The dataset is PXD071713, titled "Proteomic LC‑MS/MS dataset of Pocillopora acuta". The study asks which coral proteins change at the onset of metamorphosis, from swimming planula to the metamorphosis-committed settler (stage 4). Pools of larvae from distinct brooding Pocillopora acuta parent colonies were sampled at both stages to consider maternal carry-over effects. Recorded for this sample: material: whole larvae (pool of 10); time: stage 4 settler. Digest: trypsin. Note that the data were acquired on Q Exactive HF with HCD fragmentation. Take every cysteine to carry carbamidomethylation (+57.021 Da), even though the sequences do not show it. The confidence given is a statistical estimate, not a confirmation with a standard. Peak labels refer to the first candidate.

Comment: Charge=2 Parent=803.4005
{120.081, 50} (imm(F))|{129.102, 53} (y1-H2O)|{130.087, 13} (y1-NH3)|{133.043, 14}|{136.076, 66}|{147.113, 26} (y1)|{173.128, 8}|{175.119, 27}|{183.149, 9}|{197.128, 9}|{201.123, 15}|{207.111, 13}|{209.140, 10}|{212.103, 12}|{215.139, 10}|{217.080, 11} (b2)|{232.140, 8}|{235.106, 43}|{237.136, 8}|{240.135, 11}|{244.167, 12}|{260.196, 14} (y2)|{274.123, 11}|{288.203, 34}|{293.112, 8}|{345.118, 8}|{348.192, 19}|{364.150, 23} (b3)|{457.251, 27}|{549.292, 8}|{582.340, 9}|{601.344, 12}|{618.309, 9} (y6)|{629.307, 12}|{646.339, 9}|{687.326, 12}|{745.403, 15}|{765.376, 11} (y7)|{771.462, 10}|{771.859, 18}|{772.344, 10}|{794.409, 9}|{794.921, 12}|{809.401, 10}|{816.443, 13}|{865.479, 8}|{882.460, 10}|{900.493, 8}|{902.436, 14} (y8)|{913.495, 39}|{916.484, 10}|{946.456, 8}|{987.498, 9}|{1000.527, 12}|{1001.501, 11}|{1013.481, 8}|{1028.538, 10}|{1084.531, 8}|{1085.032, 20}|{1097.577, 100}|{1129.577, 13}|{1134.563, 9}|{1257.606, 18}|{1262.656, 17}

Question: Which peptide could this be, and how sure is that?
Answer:
  TDFLVQHFGEGDLK [high, 98%]
Probably co-isolated: YAICPSPPLTCGLR (2+), giving y1 175.119, b2 235.106, y2 288.203, b3 348.192, y7 816.443, y8 913.495, y9 1000.527, y10 1097.577, y11 1257.606